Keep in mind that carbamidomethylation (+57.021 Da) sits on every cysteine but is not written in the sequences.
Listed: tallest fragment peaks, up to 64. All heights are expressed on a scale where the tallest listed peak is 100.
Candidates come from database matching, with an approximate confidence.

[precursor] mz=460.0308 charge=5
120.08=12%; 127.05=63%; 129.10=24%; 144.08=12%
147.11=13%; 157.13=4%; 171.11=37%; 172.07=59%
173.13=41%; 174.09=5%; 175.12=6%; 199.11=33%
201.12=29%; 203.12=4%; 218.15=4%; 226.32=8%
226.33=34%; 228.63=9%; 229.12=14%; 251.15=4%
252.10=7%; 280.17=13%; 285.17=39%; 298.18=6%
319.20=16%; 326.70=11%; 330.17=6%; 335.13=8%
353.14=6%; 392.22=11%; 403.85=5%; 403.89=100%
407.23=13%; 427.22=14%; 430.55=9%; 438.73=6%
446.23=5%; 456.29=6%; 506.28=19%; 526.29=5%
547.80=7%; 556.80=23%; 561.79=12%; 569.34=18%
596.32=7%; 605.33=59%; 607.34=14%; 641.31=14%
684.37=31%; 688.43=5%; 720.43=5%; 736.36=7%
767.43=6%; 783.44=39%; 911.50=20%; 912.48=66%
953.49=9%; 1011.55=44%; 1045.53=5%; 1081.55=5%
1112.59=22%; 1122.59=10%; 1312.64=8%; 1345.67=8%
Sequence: NLHQSGFSLSGSQADDHIARR
Probability correct: 90%
Close rivals: nothing close
Mods: none; Molecular formula: C95H150N34O33; Calculated monoisotopic mass: 2295.1105 Da; Precursor error: +3.1 ppm; Matched intensity: 5%; Bonds covered: 6 of 20; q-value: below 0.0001; Source protein: Dihydropyrimidinase-related protein 4 (Dpysl4, Q62951); Position in protein: 525-545; Taxon: Rattus norvegicus; Measured neutral mass: 2295.118 Da
Explained peaks:
immonium F: 120.08
y1: 175.12
y5^2+: 326.70
y6: 767.43
y8: 953.49
y9: 1081.55
y12: 1312.64
Likely also present: GNPTVEVDLHTAK (3+, m/z 460.91): y1 147.11, b2 172.07, y2 218.15, y3 319.20, y5 569.34, y6 684.37, y7 783.44, y8 912.48, y9 1011.55, y10 1112.59

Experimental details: Species sampled: Rattus norvegicus. The sample: strain: Brown Norway; material: visual cortex; treatment: orchiectomy. Digestion: trypsin. Spectrometer: Orbitrap Exploris 480.